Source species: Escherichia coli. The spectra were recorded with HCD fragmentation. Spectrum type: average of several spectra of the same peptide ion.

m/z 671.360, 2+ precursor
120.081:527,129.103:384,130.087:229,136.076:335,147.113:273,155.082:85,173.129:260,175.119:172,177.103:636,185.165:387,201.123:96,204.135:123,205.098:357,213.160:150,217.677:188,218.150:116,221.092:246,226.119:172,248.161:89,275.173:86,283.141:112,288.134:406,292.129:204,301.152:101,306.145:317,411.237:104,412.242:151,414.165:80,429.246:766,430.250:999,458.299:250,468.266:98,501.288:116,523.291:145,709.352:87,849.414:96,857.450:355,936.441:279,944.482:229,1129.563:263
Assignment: LVGQSPNAELSAR
Match confidence: strong, 90%
Molecular formula: C56H96N18O20; Intensity explained: 24%; Bond coverage: 4 of 12; Protein match: Outer membrane lipoprotein DolP (dolP, P64596); Taxon: Escherichia coli
Annotated peaks: 175.119 is y1, 185.165 is a2, 213.160 is b2, 283.141 is internal PNA, 429.246 is y4-17, 857.450 is y8, 944.482 is y9, 1129.563 is y11